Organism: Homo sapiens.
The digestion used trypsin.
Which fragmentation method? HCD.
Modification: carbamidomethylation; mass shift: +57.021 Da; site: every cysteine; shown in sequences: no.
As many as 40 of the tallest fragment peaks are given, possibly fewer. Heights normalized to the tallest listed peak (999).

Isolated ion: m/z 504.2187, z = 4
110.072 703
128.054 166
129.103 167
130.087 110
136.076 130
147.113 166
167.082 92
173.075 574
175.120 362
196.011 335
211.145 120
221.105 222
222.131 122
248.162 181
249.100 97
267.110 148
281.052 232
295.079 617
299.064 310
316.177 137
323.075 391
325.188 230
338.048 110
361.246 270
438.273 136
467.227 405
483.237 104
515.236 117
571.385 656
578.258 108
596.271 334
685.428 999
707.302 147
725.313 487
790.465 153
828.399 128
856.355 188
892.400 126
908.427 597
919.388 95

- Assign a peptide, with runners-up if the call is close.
  HM[+15.9949]IHEVEHEMEEYER
Confidence: firm

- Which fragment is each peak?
  - 110.07: Imm-H
- 136.08: Imm-Y
- 175.12: y1
- 221.11: b2-CH4SO
- 467.23: y3
- 515.24: b8^2+
- 578.26: y4-H2O
- 596.27: y4
- 707.30: y5-H2O
- 725.31: y5
- 828.40: b7-CH4SO
- 856.36: y6
- 892.40: b7

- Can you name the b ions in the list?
  b7 and b8.

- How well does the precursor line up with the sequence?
  Theoretical m/z = 504.2162, thus error = +5.0 ppm.

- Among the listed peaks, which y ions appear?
  y1, y3, y4, y5 and y6.

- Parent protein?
  Spindle and centriole-associated protein 1 (SPICE1, Q8N0Z3), residues 336 to 350.